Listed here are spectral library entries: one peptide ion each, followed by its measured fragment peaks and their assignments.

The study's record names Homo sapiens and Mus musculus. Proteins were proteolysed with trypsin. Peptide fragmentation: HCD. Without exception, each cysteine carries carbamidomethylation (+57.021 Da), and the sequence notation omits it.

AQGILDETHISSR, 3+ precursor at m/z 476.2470
110.07 287 imm(H)
115.09 709
120.08 295
127.09 146
129.10 313
130.07 59
130.09 128
136.08 348
143.08 304
143.12 221
147.11 211
155.08 71
159.09 65
166.05 70
171.11 144
173.13 92
175.09 145
175.12 355 y1
183.08 170 b2-NH3
185.16 63
187.07 74
189.07 55
200.10 192 b2
201.12 118
209.06 57
237.12 56
274.19 328
280.17 76
288.20 76
300.16 92 y5++
318.11 78
349.18 123 y3
379.21 54
399.22 63
406.21 66 y7-H2O++
462.27 125 y4
472.72 120 y8++
474.26 98
482.76 190
529.27 183 y9++
547.29 100
575.80 999
599.33 119 y5
611.32 61
614.32 95 y11++
614.81 70
629.32 87
641.32 964
671.35 74
676.83 230
677.34 278
700.38 113 y6
737.39 70
749.36 91
785.41 88
829.42 100 y7
834.41 151
836.39 210
877.40 88
887.47 60
944.44 240 y8
947.50 56
1008.43 83
1057.53 131 y9
How sure: almost certain

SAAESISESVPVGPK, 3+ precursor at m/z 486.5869
120.08 326
129.07 88
129.10 141 y1-H2O
130.09 77 y1-NH3
131.08 367 a2
136.08 52
147.11 113 y1
157.13 96
159.08 259 b2
159.11 64
169.13 80 VP-CO internal
173.09 60 AE-CO internal
173.13 95 SI-CO internal
175.12 208
185.13 118
189.09 104 ES-CO internal
197.13 263 VP internal
199.07 114 ES-H2O internal
201.09 113 AE internal
201.12 78 SI internal
203.06 59
215.14 314
217.08 132 ES internal
219.15 64
223.11 92
225.12 88
230.11 103 b3
244.17 97 y2
249.16 169 y5++
254.15 87 PVG internal
256.16 54
270.11 83 AES-H2O internal
286.10 76
288.12 103 AES internal
301.19 319 y3
312.16 57
357.23 91
359.16 79 b4
359.24 141
400.26 73 y4
404.22 92
412.22 54
428.18 100 b5-H2O
441.24 52 y9-H2O++
446.19 87 b5
458.27 415
472.32 63
497.31 999 y5
527.33 79
541.26 66 b6-H2O
596.38 120 y6
604.34 130
642.36 73
646.32 128
674.38 126
683.41 419 y7
712.37 65
713.39 84
729.39 280
747.37 80
788.46 128
812.45 143 y8
881.48 62 y9-H2O
899.48 225 y9
How sure: almost certain